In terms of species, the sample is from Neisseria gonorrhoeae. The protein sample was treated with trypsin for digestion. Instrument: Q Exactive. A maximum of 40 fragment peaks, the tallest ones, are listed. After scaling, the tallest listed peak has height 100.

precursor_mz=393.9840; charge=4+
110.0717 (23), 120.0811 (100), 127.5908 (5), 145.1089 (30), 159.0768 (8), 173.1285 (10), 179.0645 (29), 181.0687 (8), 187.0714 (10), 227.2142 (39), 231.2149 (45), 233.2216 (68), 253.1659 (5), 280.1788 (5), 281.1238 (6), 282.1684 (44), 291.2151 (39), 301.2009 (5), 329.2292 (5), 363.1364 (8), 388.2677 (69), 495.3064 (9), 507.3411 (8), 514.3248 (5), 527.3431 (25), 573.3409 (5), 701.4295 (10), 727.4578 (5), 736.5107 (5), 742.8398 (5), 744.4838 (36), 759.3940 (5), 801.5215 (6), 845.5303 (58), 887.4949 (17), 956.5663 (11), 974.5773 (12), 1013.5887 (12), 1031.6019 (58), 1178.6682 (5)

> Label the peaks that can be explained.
{"imm H": 110.07, "imm F": 120.08, "intact tag": 145.11, "int. GE-28": 159.08, "int. GE": 187.07, "b1": 282.17, "y1": 291.22, "y4(2+)": 329.23, "y2": 388.27, "a3": 514.32, "y3-17": 527.34, "y5-17": 727.46, "y5": 744.48, "y6": 845.53, "y7-18": 956.57, "y7": 974.58, "y8-18": 1013.59, "y8": 1031.60, "y9": 1178.67}

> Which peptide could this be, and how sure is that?
(+144.10)-HIFGETSIRPK(+144.10)
Reliability: high, 99%

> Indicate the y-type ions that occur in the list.
y1, y2, y4, y5, y6, y7, y8 and y9.

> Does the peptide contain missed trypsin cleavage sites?
No missed cleavages.